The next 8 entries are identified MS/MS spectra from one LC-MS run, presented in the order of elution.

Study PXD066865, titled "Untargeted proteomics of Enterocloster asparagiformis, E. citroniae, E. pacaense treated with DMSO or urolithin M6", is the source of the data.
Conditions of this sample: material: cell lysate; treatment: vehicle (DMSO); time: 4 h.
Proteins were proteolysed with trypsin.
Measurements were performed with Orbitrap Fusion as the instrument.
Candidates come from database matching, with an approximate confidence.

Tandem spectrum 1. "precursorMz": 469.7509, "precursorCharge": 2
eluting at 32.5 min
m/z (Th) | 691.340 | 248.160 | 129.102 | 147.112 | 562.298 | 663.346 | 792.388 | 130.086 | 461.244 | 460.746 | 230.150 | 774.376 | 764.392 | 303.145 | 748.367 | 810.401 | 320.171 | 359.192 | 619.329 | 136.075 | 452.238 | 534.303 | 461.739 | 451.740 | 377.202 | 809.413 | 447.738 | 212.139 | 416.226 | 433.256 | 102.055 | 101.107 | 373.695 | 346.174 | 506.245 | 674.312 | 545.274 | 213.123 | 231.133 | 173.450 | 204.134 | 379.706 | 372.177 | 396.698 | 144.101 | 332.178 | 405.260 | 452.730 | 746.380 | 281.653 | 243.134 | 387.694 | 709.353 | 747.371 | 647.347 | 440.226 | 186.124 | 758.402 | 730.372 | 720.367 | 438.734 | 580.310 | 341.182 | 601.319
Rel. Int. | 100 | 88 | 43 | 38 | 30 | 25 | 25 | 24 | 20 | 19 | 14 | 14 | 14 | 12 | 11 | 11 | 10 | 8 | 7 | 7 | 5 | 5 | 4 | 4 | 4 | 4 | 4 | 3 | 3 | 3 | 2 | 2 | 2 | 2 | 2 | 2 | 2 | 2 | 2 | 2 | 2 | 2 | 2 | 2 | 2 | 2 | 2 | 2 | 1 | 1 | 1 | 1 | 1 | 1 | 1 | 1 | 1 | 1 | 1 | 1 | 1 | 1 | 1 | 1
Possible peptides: {"YRIEETK": "99%"}
Theoretical neutral mass: 937.4869 Da; Share of listed intensity explained: 88%; Bonds covered: 5 of 6; Residues the ladder does not order: Y1-R2
Marked peaks: 101.107 [immonium K] | 102.055 [immonium E] | 129.102 [y1-H2O] | 130.086 [y1-NH3] | 136.075 [immonium Y] | 147.112 [y1] | 230.150 [y2-H2O] | 231.133 [y2-NH3] | 243.134 [internal IE] | 248.160 [y2] | 281.653 [b4++] | 303.145 [b2-NH3] | 320.171 [b2] | 346.174 [b5++] | 359.192 [y3-H2O] | 372.177 [internal IEE] | 377.202 [y3] | 379.706 [y6-NH3++] | 387.694 [b6-H2O++] | 396.698 [b6++] | 405.260 [a3] | 416.226 [b3-NH3] | 433.256 [b3] | 460.746 [p-H2O++] | 461.244 [p-H2O++ iso1] | 506.245 [y4] | 534.303 [a4] | 545.274 [b4-NH3] | 562.298 [b4] | 601.319 [y5-H2O] | 619.329 [y5] | 663.346 [a5] | 674.312 [b5-NH3] | 691.340 [b5] | 758.402 [y6-NH3] | 764.392 [a6] | 774.376 [b6-H2O] | 792.388 [b6]

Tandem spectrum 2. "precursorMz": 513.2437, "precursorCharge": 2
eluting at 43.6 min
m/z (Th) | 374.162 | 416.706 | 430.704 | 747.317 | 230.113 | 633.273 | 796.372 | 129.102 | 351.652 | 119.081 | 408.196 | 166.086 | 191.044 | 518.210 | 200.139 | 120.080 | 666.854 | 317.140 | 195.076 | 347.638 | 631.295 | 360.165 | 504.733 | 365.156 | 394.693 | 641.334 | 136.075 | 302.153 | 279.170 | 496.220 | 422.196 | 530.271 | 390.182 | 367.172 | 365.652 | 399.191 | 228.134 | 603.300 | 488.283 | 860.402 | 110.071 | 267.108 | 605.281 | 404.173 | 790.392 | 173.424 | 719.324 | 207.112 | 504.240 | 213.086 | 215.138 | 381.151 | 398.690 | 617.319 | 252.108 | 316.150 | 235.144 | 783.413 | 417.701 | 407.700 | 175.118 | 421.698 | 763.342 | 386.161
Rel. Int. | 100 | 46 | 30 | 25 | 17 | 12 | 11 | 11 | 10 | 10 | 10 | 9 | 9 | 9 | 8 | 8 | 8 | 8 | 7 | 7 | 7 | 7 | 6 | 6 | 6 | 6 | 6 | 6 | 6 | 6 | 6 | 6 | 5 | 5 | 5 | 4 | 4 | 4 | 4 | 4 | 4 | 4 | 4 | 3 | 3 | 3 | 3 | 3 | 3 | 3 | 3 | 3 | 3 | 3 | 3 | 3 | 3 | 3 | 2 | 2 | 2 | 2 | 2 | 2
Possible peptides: {"TQHEHNIF": "99%"}
Theoretical neutral mass: 1024.4726 Da; Share of listed intensity explained: 59%; Bonds covered: 6 of 7; Residues the ladder does not order: T1-Q2
Marked peaks: 110.071 [immonium H] | 120.080 [immonium F] | 166.086 [y1] | 200.139 [internal NI-CO] | 213.086 [b2-NH3] | 228.134 [internal NI] | 230.113 [b2] | 252.108 [internal HN] | 267.108 [internal HE] | 279.170 [y2] | 317.140 [b5++] | 365.156 [b6-H2O++] | 365.652 [b6-NH3++] | 367.172 [b3] | 374.162 [b6++] | 381.151 [internal EHN] | 398.690 [y6++] | 421.698 [b7-H2O++] | 430.704 [b7++] | 496.220 [b4] | 504.240 [p-H2O++] | 504.733 [p-NH3++] | 518.210 [internal HEHN] | 530.271 [y4] | 605.281 [a5] | 633.273 [b5] | 719.324 [a6] | 747.317 [b6] | 796.372 [y6] | 860.402 [b7]

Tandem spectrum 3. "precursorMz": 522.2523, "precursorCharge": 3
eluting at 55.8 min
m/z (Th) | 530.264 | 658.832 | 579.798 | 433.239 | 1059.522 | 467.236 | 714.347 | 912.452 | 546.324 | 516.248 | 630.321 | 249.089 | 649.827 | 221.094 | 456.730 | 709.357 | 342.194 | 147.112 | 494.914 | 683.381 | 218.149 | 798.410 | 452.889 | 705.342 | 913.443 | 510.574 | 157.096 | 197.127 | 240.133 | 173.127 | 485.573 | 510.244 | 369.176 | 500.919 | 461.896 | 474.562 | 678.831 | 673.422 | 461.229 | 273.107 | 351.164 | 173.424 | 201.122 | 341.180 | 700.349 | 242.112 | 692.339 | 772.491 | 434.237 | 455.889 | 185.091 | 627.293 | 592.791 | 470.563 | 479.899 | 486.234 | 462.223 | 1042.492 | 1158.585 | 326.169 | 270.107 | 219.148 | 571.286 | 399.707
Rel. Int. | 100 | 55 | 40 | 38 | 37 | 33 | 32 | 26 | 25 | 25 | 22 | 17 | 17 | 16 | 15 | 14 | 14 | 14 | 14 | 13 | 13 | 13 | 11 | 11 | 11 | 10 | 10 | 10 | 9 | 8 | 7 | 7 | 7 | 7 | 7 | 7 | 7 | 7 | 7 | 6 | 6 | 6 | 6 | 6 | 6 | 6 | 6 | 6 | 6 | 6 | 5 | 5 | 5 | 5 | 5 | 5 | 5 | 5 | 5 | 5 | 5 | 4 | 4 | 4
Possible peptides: {"M[+15.9949]TGTVFNDHISQAK": "99%"}
Theoretical neutral mass: 1563.7351 Da; Share of listed intensity explained: 65%; Bonds covered: 12 of 13; Residues the ladder does not order: S11-Q12
Marked peaks: 147.112 [y1] | 185.091 [b2-CH4SO] | 201.122 [y2-NH3] | 218.149 [y2] | 221.094 [a2] | 242.112 [b3-CH4SO] | 249.089 [b2] | 342.194 [y6++] | 399.707 [y7++] | 433.239 [y4] | 456.730 [y8++] | 500.919 [p-CH4SO+++] | 516.248 [p-H2O+++] | 530.264 [y9++] | 546.324 [y5] | 571.286 [y10-NH3++] | 579.798 [y10++] | 630.321 [y11++] | 649.827 [y12-H2O++] | 658.832 [y12++] | 683.381 [y6] | 700.349 [y13-H2O++] | 709.357 [y13++] | 798.410 [y7] | 912.452 [y8] | 1042.492 [y9-NH3] | 1059.522 [y9] | 1158.585 [y10]

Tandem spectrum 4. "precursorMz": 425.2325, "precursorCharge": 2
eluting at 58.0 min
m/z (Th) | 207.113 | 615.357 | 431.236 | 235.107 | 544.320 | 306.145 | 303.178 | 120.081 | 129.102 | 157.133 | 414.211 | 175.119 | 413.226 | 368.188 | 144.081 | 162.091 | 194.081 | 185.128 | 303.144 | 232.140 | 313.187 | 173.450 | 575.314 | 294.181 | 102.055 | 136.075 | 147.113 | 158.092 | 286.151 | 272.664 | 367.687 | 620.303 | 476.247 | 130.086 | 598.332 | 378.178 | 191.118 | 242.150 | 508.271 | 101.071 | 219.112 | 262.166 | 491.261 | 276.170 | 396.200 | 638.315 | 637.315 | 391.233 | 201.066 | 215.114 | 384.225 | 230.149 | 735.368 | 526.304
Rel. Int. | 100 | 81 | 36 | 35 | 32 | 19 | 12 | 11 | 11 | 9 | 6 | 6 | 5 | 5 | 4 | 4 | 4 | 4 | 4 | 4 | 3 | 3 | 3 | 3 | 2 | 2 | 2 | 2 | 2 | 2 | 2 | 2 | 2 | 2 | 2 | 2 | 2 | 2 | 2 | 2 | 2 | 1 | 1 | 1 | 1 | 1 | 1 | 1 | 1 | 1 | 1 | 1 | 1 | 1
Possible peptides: {"SFAIQAGR": "99%"}
Theoretical neutral mass: 848.4505 Da; Share of listed intensity explained: 84%; Bonds covered: 6 of 7; Residues the ladder does not order: S1-F2
Marked peaks: 101.071 [immonium Q] | 120.081 [immonium F] | 157.133 [internal AI-CO] | 158.092 [y1-NH3] | 175.119 [y1] | 185.128 [internal AI] | 191.118 [internal FA-CO] | 207.113 [a2] | 215.114 [y2-NH3] | 219.112 [internal FA] | 232.140 [y2] | 235.107 [b2] | 242.150 [internal IQ] | 272.664 [y5++] | 286.151 [y3-NH3] | 303.178 [y3] | 306.145 [b3] | 313.187 [internal AIQ] | 384.225 [internal AIQA] | 413.226 [y4-H2O] | 414.211 [y4-NH3] | 431.236 [y4] | 544.320 [y5] | 598.332 [y6-NH3] | 615.357 [y6]

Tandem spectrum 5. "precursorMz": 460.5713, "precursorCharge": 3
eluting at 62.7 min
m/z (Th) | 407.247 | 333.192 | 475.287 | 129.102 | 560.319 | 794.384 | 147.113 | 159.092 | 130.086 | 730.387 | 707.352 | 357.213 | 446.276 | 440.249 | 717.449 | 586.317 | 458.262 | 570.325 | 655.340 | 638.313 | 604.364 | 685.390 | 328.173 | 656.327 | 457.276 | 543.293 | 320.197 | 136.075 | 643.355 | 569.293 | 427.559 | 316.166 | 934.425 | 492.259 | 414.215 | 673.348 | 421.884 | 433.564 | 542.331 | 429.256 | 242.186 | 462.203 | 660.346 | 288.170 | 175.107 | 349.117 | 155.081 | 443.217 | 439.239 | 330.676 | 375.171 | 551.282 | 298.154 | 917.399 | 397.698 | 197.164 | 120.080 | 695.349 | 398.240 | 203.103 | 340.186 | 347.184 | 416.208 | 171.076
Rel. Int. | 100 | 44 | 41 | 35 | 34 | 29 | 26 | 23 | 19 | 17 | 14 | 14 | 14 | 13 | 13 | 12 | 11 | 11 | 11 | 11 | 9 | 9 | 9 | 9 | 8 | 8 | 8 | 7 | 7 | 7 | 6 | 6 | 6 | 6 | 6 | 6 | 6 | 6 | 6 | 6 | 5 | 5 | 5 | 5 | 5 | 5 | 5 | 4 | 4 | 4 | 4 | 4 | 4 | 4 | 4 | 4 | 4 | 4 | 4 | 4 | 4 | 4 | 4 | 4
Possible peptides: {"KLDTQSM[+15.9949]NLWK": "99%"}
Theoretical neutral mass: 1378.6915 Da; Share of listed intensity explained: 57%; Bonds covered: 9 of 10; Residues the ladder does not order: K1-L2
Marked peaks: 129.102 [y1-H2O] | 130.086 [y1-NH3] | 147.113 [y1] | 159.092 [immonium W] | 242.186 [b2] | 316.166 [y2-NH3] | 328.173 [b6-H2O++] | 333.192 [y2] | 340.186 [b3-NH3] | 349.117 [internal SM[+15.9949]N] | 357.213 [b3] | 375.171 [internal M[+15.9949]NL] | 397.698 [y6++] | 414.215 [internal NLW] | 439.239 [p-CH4SO+++] | 440.249 [b4-H2O] | 446.276 [y3] | 458.262 [b4] | 462.203 [internal SM[+15.9949]NL] | 543.293 [y4-NH3] | 560.319 [y4] | 569.293 [b5-NH3] | 586.317 [b5] | 643.355 [y5-CH4SO] | 655.340 [b6-H2O] | 656.327 [b6-NH3] | 673.348 [b6] | 707.352 [y5] | 730.387 [y6-CH4SO] | 794.384 [y6] | 917.399 [b8-NH3] | 934.425 [b8]

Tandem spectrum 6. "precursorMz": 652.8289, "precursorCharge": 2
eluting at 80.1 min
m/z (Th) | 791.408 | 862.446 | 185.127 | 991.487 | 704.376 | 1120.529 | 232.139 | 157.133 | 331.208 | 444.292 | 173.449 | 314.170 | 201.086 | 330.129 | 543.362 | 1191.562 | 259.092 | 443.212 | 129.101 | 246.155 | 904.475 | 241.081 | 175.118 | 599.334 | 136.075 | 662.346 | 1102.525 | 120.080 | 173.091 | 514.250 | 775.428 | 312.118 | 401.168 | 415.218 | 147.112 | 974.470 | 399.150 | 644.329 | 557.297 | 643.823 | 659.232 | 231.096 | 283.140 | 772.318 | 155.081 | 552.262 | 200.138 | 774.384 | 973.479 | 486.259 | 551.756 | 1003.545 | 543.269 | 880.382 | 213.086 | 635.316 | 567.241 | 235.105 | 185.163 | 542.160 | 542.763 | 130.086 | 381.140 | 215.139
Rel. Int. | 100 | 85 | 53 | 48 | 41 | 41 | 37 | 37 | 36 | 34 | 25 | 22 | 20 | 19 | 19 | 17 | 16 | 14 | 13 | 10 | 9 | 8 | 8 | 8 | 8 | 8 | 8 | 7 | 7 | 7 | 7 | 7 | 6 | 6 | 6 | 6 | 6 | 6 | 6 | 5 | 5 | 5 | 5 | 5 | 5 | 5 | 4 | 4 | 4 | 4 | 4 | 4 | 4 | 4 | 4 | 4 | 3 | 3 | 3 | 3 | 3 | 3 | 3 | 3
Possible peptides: {"LAEEASC[+58.0055]VIVGR": "90%"}
Marked peaks: 157.133 [a2] | 175.118 [y1] | 185.127 [b2] | 201.086 [internal AE] | 231.096 [internal EE-CO] | 232.139 [y2] | 241.081 [internal EE-H2O] | 259.092 [internal EE] | 312.118 [internal AEE-H2O] | 314.170 [b3] | 330.129 [internal AEE] | 331.208 [y3] | 401.168 [internal AEEA] | 415.218 [a4] | 443.212 [b4] | 444.292 [y4] | 514.250 [b5] | 543.362 [y5] | 551.756 [y10-H2O++] | 552.262 [y10-H2O++ iso1] | 643.823 [p-H2O++] | 644.329 [p-H2O++ iso1] | 704.376 [y6] | 774.384 [y7-NH3] | 791.408 [y7] | 862.446 [y8] | 973.479 [y9-H2O] | 974.470 [y9-NH3] | 991.487 [y9] | 1102.525 [y10-H2O] | 1120.529 [y10] | 1191.562 [y11]
Probably mixed in: ATQVELSLTDAR, 2+, precursor 652.35. Ions: 173.091 [b2] | 246.155 [y2] | 662.346 [y6] | 775.428 [y7] | 904.475 [y8] | 1003.545 [y9]

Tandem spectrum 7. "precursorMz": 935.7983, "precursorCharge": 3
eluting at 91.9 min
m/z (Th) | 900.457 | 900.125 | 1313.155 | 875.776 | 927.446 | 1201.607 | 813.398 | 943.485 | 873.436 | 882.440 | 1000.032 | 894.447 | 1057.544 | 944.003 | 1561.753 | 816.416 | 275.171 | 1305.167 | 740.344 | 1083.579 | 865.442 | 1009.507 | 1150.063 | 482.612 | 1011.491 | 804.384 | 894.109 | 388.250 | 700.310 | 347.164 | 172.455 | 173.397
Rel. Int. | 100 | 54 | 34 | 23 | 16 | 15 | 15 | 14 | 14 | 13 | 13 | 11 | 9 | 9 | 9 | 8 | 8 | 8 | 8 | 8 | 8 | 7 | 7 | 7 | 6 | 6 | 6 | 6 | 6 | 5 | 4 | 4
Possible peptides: {"M[+15.9949]ITDNTDLPVKGYNSGPLGGDQQIGAK": "90%"}
Theoretical neutral mass: 2804.3651 Da; Share of listed intensity explained: 19%; Bonds covered: 9 of 26; Residues the ladder does not order: M1-T6, P9-K11, G12-G16, P17-L18, G20-Q23, G25-K27
Marked peaks: 275.171 [y3] | 388.250 [y4] | 816.416 [y8] | 873.436 [y9] | 943.485 [y19++] | 1000.032 [y20++] | 1057.544 [y21++] | 1083.579 [y11] | 1561.753 [y16]

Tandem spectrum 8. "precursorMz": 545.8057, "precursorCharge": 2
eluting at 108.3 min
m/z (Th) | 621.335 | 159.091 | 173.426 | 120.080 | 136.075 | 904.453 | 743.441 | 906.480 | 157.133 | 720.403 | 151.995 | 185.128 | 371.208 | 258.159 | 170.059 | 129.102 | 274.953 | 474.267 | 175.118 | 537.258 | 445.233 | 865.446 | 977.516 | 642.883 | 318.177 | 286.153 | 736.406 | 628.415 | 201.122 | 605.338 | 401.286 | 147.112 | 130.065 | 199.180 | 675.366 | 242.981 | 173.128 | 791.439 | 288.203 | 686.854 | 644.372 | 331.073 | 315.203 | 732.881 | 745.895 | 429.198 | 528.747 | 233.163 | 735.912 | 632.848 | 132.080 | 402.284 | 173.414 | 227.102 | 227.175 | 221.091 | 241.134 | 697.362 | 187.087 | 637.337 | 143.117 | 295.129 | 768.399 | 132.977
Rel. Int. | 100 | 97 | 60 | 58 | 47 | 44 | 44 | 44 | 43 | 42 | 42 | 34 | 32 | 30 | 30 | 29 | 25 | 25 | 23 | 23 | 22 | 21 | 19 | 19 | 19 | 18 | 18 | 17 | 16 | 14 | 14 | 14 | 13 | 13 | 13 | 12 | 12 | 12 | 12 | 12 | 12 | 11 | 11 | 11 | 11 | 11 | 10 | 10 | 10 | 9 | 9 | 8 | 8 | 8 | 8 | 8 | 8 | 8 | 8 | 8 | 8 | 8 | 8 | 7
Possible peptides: {"IAWVFGVNGK": "99%"}
Theoretical neutral mass: 1089.5971 Da; Share of listed intensity explained: 41%; Bonds covered: 7 of 9; Residues the ladder does not order: G6-V7, N8-G9
Marked peaks: 120.080 [immonium F] | 129.102 [y1-H2O] | 147.112 [y1] | 157.133 [a2] | 159.091 [immonium W] | 185.128 [b2] | 318.177 [y3] | 371.208 [b3] | 445.233 [y8-NH3++] | 474.267 [y5] | 621.335 [y6] | 720.403 [y7] | 906.480 [y8] | 977.516 [y9]